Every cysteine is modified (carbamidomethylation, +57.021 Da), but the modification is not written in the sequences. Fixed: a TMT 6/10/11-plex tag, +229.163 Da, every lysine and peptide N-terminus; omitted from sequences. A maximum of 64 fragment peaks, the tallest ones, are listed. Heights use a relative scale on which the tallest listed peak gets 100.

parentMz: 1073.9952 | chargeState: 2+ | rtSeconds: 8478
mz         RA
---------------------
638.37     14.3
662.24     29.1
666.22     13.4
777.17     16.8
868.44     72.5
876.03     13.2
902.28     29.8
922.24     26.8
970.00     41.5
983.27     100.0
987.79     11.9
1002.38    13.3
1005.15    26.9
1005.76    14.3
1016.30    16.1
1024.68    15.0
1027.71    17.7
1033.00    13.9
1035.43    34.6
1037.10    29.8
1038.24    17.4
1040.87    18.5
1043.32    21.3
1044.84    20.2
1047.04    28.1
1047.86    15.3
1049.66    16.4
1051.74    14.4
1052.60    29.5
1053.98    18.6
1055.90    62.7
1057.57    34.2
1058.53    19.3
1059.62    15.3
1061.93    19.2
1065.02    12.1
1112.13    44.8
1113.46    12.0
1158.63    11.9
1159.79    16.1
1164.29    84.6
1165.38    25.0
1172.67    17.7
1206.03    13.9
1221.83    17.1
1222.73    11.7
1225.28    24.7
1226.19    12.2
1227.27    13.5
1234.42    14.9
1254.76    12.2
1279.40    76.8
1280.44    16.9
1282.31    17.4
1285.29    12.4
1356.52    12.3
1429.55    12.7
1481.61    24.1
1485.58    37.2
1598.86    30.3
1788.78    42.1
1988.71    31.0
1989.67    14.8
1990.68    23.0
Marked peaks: 662.24 [y5+] | 922.24 [y7+] | 1035.43 [y8+] | 1164.29 [y9+] | 1279.40 [y10+] | 1481.61 [y12+] | 1788.78 [y15+] | 666.22 [b4+] | 868.44 [b6+] | 983.27 [b7+] | 1112.13 [b8+] | 1225.28 [b9+] | 1356.52 [b10+] | 1485.58 [b11+] | 1598.86 [b12+] | 638.37 [a4+] | 1065.02 [p-H2O++] | 1165.38 [y9+ 13C] | 1226.19 [b9+ 13C] | 1280.44 [y10+ 13C]
First choice: ESGYSDDEIMELWSTR (confident, 99%)
Elemental formula: C89[13C]4H140N21[15N]O34S
Explained intensity: 46%
Bond coverage: 9 of 15
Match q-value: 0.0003
From protein: Pogo transposable element with ZNF domain (POGZ, Q7Z3K3)
Position in protein: 1196-1211

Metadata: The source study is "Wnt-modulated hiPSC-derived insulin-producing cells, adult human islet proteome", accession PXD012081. Source species: Homo sapiens. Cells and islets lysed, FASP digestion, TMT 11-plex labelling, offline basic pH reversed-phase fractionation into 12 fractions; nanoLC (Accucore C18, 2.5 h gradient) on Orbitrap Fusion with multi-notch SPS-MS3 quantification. Experimental condition: run type: fraction series; material: hiPSC-derived pancreatic endocrine cells and adult pancreatic islets (mixed in TMT pool); extract: basic pH reversed-phase peptide fraction. For digestion, trypsin was used. Spectra from Orbitrap Fusion, fragmentation method CID. Fragment tolerance: 0.5 m/z.